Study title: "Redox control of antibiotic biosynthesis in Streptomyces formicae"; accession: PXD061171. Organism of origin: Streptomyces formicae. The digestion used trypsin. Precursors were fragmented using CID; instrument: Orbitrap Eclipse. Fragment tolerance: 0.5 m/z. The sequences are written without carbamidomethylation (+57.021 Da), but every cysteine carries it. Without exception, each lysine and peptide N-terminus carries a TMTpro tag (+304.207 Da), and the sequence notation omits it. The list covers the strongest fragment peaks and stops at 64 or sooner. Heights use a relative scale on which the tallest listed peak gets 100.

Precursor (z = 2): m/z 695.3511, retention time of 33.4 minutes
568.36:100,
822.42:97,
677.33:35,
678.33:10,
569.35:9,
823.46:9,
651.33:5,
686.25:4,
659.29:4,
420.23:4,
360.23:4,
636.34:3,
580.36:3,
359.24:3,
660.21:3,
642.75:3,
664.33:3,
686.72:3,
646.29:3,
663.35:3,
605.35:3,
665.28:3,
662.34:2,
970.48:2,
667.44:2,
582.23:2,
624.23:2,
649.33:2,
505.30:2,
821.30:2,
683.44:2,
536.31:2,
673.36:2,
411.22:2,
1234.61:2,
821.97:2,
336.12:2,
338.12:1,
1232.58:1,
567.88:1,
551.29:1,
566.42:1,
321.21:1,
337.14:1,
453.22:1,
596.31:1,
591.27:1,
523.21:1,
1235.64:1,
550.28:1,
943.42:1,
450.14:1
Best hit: DESADPGPAAR, 90%
Elemental formula: C51[13C]7H93N15[15N]2O22; Precursor mass error: +1.4 ppm; Backbone bonds with an ion: 3 of 10; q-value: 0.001; Protein match: Uncharacterized protein (KY5_6434c, A0A291QIN8); Species: Streptomyces formicae; Residues whose order the peaks leave open: E2-S3, A4-D5, P6-R11
Assignments:
- y6, 568.36
- b5, 822.42
- y6 isotope, 569.35
- b1, 420.23
- b3, 636.34
- y10, 970.48